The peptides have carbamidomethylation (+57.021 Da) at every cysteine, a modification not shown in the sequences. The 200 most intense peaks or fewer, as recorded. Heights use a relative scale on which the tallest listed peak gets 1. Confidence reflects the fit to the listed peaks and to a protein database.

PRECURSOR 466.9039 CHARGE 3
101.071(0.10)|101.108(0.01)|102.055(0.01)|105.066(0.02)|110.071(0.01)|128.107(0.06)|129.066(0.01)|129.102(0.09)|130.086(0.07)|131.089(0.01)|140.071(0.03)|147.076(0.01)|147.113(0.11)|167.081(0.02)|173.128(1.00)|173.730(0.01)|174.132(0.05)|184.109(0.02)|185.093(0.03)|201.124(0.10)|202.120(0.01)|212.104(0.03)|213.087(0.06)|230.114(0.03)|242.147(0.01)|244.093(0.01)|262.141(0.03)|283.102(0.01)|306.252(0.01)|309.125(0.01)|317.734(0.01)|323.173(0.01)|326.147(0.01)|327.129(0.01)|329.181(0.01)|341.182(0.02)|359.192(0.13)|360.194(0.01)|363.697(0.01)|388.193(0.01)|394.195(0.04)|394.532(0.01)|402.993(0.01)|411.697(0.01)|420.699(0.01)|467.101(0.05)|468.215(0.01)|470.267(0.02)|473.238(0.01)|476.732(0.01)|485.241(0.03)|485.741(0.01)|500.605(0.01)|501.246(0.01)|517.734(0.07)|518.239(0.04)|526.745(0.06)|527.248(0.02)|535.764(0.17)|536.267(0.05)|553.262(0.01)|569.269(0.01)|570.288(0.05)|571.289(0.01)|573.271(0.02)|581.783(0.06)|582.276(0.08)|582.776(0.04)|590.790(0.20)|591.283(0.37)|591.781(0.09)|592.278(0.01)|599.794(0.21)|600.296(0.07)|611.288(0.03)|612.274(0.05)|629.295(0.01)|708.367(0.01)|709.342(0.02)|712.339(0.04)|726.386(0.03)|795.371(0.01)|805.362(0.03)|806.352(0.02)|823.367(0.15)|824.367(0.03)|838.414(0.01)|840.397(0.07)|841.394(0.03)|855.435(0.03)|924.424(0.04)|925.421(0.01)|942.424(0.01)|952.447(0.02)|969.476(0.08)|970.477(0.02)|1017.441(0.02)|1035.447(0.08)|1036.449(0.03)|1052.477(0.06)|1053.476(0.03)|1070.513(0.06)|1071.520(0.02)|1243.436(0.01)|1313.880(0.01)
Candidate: SIQTNERPNPDK 0.99
Modified residues: none | Calculated monoisotopic mass: 1397.6899 Da | Error: -0.0 ppm | Species: Saccharomyces cerevisiae | Termini: one end was not made by the enzyme
Marked peaks: 147.113 y1, 262.141 y2, 359.192 y3, 473.238 y4, 570.288 y5, 726.386 y6, 363.697 y6^2, 855.435 y7, 969.476 y8, 485.241 y8^2, 1070.513 y9, 535.764 y9^2, 599.794 y10^2, 201.124 b2, 329.181 b3, 129.102 y1-18, 130.086 y1-17, 341.182 y3-18, 553.262 y5-17, 838.414 y7-17, 952.447 y8-17, 476.732 y8-17^2, 590.790 y10-18^2, 591.283 y10-17^2, 173.128 a2, 184.109 internal PN-28, 185.093 internal PD-28, 202.120 internal QT-28, 212.104 internal PN, 213.087 internal PD, 230.114 internal QT, 244.093 internal NE, 327.129 internal NPD, 101.071 imm Q, 101.108 imm K, 102.055 imm E, 131.089 y1-17+i, 174.132 a2+i, 360.194 y3+i, 485.741 y8^2+i, 536.267 y9^2+i, 571.289 y5+i, 591.781 y10-17^2+i, 592.278 y10-17^2+2i, 600.296 y10^2+i, 970.477 y8+i, 1071.520 y9+i

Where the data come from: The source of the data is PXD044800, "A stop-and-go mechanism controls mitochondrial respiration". Organism of origin: Saccharomyces cerevisiae. Sample conditions: material: mitochondria. The enzyme used for digestion was trypsin. Instrument for these spectra: Orbitrap Exploris 480.